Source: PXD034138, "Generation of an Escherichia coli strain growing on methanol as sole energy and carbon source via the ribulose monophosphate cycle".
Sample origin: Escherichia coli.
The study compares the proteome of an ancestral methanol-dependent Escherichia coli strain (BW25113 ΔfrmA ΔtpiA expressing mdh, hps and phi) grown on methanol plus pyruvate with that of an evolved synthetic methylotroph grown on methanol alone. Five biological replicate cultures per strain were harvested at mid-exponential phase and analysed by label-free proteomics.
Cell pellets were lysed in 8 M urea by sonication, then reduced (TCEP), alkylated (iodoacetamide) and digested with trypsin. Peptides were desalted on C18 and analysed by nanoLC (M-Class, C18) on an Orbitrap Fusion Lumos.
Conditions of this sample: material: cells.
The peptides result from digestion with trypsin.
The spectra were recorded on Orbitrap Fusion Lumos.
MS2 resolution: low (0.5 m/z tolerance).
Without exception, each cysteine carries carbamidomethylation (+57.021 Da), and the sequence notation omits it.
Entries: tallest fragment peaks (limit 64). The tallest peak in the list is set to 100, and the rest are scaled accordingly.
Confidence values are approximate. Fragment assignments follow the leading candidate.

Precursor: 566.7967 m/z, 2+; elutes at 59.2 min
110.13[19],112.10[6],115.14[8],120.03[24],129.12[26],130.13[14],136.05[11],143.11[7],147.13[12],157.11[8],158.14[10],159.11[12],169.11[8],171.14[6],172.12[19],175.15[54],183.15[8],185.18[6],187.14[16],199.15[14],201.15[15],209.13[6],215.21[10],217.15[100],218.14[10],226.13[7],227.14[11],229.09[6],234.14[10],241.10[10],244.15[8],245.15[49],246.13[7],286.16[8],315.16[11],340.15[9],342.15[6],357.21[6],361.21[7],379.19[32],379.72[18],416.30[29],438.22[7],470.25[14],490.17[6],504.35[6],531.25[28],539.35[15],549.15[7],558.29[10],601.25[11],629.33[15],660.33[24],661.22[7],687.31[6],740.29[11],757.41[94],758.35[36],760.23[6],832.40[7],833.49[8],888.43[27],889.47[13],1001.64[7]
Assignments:
y1: 175.15
y3: 416.30
y4: 531.25
y5: 660.33
y6: 757.41
y6++: 379.19
y7: 888.43
y8: 1001.64
b2: 245.15
y1-H2O: 157.11
y1-NH3: 158.14
b2-H2O: 227.14
a2: 217.15
y5 isotope: 661.22
y6 isotope: 758.35
y7 isotope: 889.47
Sequence: MLMPEDKIR
How sure: 99%
Next best: none
Formula: C48H85N13O14S2 | Calculated monoisotopic mass: 1131.5780 Da | Bond coverage: 7 of 8 | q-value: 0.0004 | Protein match: RNA polymerase sigma factor RpoD (rpoD, P00579) | Protein's organism: Escherichia coli | Precursor neutral mass: 1131.579 Da | Order not shown by the fragments: K7-I8